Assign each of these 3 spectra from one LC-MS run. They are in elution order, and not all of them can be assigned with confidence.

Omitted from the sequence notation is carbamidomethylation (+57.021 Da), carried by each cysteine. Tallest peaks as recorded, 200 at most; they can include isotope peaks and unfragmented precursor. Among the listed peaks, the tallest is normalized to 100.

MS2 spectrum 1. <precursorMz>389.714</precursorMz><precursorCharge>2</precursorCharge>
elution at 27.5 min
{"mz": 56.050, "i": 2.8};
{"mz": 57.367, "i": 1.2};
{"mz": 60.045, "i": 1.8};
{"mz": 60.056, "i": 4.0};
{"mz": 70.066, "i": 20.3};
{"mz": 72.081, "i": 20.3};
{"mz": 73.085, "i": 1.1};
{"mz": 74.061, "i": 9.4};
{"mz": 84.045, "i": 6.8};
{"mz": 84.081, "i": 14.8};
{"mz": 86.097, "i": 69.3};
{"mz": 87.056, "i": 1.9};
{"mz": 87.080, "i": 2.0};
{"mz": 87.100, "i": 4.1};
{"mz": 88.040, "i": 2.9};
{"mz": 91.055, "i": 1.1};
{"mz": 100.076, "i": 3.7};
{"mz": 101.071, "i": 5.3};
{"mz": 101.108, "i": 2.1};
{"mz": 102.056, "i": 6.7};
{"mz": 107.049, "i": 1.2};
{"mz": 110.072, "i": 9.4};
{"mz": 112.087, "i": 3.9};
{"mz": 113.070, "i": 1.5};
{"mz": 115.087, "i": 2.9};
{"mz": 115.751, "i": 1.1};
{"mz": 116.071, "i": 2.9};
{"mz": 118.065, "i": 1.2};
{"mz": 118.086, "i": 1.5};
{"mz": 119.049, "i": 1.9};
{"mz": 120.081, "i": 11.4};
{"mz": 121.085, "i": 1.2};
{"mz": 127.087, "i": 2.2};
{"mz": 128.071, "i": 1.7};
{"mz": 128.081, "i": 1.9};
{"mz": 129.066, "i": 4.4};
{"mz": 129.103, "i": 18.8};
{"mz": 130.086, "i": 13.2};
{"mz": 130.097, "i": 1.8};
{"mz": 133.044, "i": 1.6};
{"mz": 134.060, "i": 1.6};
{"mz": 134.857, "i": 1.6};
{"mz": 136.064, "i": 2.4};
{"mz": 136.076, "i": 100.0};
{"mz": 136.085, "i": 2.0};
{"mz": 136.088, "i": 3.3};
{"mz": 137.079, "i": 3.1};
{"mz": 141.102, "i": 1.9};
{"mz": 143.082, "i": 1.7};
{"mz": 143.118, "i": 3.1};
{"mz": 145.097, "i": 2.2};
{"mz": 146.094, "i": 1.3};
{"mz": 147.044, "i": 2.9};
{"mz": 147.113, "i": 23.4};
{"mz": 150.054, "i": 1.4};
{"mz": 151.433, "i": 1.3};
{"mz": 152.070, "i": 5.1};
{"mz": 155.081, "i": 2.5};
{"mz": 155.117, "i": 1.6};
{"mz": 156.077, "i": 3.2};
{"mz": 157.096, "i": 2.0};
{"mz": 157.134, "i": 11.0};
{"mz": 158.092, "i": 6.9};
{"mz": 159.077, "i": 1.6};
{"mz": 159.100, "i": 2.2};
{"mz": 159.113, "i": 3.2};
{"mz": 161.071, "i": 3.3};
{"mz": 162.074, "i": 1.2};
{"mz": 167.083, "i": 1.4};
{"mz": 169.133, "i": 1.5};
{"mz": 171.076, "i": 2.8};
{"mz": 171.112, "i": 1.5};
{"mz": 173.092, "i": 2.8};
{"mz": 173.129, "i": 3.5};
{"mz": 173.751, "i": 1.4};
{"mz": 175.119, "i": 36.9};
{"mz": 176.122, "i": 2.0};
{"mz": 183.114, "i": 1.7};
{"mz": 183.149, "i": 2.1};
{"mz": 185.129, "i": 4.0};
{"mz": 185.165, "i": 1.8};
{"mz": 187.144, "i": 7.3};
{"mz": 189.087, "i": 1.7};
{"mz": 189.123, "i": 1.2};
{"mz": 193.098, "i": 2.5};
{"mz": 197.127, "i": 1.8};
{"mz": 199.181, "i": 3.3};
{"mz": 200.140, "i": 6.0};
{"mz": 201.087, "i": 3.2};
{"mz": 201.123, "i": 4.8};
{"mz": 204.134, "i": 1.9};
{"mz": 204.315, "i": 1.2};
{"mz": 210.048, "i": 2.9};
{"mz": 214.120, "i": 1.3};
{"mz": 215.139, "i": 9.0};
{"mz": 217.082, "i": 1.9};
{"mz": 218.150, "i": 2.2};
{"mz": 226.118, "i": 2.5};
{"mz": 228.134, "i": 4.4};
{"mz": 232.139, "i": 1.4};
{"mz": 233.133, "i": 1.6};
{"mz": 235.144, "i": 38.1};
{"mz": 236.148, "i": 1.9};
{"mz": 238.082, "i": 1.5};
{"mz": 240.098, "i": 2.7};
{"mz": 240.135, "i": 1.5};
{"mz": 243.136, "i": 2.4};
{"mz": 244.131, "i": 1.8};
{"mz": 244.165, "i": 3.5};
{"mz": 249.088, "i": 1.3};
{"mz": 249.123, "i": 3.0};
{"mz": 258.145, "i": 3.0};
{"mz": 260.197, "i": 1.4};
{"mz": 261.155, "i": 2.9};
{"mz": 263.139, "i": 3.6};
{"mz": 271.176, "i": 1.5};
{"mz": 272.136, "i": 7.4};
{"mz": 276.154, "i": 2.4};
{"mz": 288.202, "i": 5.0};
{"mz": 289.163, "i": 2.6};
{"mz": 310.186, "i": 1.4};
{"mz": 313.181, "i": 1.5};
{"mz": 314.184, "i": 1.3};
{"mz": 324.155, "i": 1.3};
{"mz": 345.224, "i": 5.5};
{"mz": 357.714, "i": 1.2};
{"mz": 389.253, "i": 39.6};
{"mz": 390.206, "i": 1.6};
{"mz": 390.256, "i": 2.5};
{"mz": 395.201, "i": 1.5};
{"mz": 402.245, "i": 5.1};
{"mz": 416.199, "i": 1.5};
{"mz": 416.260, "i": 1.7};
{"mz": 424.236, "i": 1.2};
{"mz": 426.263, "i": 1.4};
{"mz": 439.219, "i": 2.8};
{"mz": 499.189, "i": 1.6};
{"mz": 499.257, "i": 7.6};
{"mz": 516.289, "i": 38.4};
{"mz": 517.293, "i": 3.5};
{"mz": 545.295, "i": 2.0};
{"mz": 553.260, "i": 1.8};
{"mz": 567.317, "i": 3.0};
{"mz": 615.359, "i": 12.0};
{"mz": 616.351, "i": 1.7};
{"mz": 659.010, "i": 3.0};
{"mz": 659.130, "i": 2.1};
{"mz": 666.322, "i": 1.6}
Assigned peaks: -
Peptide call: not identified

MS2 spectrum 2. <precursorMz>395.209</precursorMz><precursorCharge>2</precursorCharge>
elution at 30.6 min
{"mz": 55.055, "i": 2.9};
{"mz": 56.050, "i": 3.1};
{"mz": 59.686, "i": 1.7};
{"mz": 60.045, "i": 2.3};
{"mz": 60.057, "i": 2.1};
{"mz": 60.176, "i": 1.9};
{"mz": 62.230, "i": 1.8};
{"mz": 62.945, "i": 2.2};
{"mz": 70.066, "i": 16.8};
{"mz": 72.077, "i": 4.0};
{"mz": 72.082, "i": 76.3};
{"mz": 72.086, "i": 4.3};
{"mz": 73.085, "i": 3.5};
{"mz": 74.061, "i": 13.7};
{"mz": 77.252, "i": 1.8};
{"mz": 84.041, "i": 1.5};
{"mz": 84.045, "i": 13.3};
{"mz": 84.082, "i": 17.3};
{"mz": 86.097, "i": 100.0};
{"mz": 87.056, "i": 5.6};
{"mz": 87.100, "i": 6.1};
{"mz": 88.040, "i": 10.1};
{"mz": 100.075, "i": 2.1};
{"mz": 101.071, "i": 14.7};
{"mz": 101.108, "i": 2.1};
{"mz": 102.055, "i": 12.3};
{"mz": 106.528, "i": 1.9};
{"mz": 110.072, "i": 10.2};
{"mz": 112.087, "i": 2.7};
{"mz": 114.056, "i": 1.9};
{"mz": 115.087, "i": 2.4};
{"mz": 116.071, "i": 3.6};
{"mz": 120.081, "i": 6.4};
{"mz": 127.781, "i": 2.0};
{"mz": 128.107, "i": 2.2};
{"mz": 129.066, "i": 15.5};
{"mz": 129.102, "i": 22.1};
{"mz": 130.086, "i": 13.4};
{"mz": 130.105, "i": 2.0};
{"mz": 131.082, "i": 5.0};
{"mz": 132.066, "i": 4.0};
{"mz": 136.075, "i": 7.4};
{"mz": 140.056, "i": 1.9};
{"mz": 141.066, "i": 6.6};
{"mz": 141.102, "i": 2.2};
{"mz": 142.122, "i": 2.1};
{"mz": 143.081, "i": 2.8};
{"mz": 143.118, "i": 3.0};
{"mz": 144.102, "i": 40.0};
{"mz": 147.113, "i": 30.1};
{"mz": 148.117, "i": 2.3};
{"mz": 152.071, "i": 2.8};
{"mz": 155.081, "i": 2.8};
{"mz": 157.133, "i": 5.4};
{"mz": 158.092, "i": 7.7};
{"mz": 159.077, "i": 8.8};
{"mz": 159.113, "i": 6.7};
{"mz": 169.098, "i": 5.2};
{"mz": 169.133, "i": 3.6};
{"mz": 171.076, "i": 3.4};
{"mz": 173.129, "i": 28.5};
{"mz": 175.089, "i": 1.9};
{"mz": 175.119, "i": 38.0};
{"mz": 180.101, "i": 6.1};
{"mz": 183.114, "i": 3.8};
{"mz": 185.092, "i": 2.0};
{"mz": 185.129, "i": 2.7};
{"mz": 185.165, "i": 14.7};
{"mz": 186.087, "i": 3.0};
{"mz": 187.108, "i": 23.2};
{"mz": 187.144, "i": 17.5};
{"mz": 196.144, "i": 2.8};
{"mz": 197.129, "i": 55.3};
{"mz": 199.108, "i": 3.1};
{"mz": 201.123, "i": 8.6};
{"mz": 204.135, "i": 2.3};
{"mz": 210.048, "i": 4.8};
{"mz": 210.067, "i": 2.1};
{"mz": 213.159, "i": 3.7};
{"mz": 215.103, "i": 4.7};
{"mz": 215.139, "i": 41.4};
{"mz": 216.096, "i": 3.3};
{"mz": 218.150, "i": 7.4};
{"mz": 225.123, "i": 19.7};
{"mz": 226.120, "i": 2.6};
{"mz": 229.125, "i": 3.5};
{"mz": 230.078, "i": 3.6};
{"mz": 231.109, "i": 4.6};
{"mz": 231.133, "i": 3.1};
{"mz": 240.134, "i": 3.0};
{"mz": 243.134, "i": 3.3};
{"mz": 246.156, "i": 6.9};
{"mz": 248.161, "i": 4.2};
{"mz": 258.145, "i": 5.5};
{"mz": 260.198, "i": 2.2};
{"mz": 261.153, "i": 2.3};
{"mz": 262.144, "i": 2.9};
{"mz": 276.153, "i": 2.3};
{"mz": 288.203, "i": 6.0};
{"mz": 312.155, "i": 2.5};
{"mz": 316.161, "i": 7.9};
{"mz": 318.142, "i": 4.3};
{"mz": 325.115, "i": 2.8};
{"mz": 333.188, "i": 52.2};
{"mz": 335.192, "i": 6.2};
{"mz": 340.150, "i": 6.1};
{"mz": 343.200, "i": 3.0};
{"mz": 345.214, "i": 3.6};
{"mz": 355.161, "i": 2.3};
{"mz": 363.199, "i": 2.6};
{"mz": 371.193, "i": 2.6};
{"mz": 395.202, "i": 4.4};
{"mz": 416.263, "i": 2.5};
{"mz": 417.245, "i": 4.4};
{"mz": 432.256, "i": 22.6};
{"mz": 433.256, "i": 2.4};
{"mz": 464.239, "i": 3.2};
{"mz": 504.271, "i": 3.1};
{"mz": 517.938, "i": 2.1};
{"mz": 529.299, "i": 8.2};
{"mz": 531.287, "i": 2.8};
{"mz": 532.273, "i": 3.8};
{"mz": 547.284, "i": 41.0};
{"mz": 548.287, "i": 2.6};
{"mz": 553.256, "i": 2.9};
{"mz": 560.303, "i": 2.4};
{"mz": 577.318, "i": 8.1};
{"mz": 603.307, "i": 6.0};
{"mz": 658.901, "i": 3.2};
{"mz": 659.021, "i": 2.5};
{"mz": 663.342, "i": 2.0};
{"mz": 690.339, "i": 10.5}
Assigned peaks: y1 +R at 175.119; y2 +L at 288.203; y3 +E at 417.245; y4 +D at 532.273; y5 +A at 603.307; y6 +S at 690.339; b2 +VS at 187.108; b3 +A at 258.145; y1-NH3 at 158.092; b2-H2O at 169.098; b3-H2O at 240.134; b4-H2O at 355.161; a2 at 159.113; S immonium at 60.045; V immonium at 72.082; E-H2O immonium at 84.045; L/I immonium at 86.097; D immonium at 88.040; E immonium at 102.055; R-NH3 immonium at 112.087; V immonium M+1 at 73.085; L/I immonium M+1 at 87.100
Peptide call: VSADELR
Conf.: high, 85%
Next best: SVADELR - very low, 5%
The fragments do not clearly separate these candidates.
Molecular formula: C32H56N10O13 | Bond coverage: 6 of 6

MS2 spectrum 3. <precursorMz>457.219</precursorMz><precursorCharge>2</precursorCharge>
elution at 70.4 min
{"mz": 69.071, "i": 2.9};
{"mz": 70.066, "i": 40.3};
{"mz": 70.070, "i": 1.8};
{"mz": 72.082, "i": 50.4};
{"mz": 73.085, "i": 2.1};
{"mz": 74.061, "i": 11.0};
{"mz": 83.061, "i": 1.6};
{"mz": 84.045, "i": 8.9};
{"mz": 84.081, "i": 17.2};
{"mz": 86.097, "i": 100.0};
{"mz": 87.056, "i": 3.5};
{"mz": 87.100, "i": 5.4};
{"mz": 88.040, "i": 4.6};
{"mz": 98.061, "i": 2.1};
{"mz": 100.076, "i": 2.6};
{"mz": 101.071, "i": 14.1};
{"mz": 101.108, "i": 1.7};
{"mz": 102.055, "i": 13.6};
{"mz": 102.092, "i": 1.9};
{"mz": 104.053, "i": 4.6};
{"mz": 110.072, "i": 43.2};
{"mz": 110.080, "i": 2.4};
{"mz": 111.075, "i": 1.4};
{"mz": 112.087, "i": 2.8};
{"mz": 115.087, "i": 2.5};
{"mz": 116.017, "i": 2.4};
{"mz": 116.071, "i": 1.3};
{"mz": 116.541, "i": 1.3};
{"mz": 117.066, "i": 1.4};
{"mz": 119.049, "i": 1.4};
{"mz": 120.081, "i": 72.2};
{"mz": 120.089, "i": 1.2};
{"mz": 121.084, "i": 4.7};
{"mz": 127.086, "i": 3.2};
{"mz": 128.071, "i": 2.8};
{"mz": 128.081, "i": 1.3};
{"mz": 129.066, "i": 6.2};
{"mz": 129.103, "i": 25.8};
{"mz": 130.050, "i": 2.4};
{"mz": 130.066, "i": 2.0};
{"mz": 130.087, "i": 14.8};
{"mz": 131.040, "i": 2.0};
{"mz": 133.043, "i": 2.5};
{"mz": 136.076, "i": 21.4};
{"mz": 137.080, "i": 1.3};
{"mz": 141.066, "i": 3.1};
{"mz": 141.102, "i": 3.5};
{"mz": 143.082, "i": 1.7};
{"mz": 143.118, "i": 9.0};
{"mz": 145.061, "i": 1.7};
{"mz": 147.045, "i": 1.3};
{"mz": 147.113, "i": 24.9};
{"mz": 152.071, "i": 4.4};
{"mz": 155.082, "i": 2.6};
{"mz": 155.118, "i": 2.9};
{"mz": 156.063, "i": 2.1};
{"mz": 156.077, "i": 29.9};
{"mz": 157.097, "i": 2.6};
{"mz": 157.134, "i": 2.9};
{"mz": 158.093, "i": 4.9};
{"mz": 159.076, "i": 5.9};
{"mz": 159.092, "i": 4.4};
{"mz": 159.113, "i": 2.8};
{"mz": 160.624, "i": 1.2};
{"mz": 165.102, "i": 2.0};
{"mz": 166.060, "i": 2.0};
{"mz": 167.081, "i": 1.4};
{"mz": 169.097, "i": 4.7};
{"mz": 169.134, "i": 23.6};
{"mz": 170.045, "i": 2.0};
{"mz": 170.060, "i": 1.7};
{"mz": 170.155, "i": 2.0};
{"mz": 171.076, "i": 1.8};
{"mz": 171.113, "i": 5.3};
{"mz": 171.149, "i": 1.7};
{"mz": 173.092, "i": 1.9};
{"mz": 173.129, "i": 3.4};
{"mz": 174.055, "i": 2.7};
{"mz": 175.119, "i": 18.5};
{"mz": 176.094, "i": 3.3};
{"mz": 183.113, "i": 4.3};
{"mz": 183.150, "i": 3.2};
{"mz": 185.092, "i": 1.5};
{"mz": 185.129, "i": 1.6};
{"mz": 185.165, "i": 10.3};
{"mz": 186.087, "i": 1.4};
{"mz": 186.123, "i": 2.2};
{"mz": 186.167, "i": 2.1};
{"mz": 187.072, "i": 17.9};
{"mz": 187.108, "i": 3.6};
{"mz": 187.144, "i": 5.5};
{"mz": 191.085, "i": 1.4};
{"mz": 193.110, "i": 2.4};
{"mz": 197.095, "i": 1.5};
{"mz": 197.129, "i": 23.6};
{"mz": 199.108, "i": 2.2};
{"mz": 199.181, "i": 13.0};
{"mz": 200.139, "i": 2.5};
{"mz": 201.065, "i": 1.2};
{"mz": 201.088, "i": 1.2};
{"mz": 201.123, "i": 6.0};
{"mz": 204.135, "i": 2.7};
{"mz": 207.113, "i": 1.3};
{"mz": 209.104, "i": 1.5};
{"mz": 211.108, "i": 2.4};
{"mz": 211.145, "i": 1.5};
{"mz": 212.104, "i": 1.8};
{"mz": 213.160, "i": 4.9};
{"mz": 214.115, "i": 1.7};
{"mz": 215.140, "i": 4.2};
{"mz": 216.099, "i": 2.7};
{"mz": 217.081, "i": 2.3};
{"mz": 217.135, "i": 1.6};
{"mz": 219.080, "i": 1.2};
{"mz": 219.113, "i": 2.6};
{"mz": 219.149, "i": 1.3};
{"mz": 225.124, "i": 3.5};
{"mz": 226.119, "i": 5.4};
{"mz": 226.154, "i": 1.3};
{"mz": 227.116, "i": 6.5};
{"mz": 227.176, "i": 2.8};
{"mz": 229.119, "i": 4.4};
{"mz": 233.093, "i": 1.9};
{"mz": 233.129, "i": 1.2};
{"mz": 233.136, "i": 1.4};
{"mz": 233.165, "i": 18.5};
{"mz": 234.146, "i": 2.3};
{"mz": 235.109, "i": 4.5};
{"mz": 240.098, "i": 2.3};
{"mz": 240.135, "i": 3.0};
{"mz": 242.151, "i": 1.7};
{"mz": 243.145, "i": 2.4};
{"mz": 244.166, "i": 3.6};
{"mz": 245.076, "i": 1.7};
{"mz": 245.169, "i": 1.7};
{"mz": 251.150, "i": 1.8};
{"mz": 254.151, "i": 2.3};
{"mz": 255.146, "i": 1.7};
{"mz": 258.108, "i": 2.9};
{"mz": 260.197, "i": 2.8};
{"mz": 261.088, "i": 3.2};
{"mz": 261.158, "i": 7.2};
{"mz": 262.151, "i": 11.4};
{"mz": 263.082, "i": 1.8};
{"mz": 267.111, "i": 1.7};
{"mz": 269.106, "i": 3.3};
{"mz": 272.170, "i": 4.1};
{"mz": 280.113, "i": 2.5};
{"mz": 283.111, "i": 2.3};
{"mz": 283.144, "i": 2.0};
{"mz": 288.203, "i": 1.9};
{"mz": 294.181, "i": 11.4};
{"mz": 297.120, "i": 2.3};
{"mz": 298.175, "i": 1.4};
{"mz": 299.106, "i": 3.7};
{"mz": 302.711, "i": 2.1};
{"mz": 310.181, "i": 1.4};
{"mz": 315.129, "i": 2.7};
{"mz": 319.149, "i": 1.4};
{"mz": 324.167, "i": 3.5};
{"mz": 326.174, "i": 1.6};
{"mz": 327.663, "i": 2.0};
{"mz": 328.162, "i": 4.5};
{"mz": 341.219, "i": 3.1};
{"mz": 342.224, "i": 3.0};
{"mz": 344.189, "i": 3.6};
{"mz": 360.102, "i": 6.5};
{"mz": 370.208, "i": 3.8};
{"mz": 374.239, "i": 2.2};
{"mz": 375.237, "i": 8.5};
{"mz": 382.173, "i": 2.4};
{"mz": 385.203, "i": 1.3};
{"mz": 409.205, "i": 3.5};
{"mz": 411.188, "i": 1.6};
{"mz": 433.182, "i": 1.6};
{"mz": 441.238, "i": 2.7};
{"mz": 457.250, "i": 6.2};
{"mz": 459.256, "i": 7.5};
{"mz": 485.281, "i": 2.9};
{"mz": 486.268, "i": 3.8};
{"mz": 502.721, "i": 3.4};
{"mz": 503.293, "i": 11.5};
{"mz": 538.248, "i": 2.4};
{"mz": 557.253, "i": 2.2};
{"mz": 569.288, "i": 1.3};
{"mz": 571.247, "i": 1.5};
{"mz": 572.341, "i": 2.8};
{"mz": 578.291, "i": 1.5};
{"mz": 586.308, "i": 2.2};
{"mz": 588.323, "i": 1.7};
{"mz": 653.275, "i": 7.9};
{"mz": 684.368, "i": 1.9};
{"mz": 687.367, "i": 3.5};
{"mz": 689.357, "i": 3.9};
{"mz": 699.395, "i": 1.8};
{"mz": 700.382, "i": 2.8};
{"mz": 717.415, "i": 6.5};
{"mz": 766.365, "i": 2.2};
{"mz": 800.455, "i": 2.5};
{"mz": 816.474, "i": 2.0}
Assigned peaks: y1 +K at 147.113; y2 +F at 294.181; y3 +D at 409.205; y4 +E at 538.248; y5 +D at 653.275; y6 +I at 766.365; b2 +FI at 261.158; y1-H2O at 129.103; y1-NH3 at 130.087; b2-H2O at 243.145; a2 at 233.165; internal-DED at 360.102; E-H2O immonium at 84.045; K-NH3 immonium at 84.081; L/I immonium at 86.097; D immonium at 88.040; K immonium at 101.108; E immonium at 102.055; F immonium at 120.081; L/I immonium M+1 at 87.100; F immonium M+1 at 121.084
Peptide call: FIDEDFK
Conf.: very low, 30%

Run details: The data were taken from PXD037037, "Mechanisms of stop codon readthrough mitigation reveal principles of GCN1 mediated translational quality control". Organisms in this study: Caenorhabditis elegans and Homo sapiens. The digest was prepared with trypsin. Which instrument and fragmentation? Q Exactive HF and HCD.